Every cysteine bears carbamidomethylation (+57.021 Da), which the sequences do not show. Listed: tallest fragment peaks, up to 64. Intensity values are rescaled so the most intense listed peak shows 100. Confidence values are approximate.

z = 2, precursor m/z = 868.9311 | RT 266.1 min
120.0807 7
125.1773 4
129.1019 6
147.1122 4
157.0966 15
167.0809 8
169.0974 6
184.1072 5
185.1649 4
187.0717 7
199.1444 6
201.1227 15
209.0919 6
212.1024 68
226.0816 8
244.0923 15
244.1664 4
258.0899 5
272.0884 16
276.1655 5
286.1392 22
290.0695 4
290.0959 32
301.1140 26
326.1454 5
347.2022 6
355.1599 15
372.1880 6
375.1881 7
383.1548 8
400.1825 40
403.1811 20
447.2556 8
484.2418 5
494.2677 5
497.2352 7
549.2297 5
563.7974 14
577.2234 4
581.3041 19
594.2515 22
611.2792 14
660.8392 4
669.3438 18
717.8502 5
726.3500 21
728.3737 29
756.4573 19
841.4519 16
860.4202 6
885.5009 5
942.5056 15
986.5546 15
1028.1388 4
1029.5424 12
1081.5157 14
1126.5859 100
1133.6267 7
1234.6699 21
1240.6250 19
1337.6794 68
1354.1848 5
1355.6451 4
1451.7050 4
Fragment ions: {"276.1655": "y2 +TR", "347.2022": "y3 +A", "494.2677": "y4 +F", "581.3041": "y5 +S", "728.3737": "y6 +F", "841.4519": "y7 +L", "942.5056": "y8 +T", "1029.5424": "y9 +S", "1126.5859": "y10 +P", "563.7974": "y10++", "1240.6250": "y11 +N", "1337.6794": "y12 +P", "669.3438": "y12++", "1451.7050": "y13 +N", "157.0966": "b2 +VG", "286.1392": "b3 +E", "400.1825": "b4 +N", "497.2352": "b5 +P", "611.2792": "b6 +N", "660.8392": "y12-NH3++", "717.8502": "y13-NH3++", "383.1548": "b4-NH3", "594.2515": "b6-NH3", "129.1019": "a2", "372.1880": "a4", "860.4202": "p-NH3++", "184.1072": "internal NP-CO", "187.0717": "internal GE", "212.1024": "internal NP", "226.0816": "internal EN-H2O", "244.0923": "internal EN", "301.1140": "internal GEN", "326.1454": "internal NPN", "120.0807": "imm F"}
Top hit: VGENPNPSTLFSFATR - 0.99
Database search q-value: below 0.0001
Protein: Clathrin heavy chain (TRIADDRAFT_51044, B3SAN9)
Protein positions: 206-221
Observed mass: 1735.848 Da
Residues the ladder does not order: V1-G2, T15-R16
Likely interfering peptide: SSDLVTFTEPLVSNVK/2 at m/z 868.46, with y1 147.1122, b3 290.0959, b4 403.1811, y4 447.2556, y7 756.4573, y8 885.5009, y9 986.5546, y11 1234.6699

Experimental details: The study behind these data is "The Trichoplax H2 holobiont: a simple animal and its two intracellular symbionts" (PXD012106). The sample analysed here came from Trichoplax sp. H2. Experimental condition: material: whole animals. The digesting enzyme was trypsin. The instrument in this experiment was Q Exactive; ions were fragmented by HCD.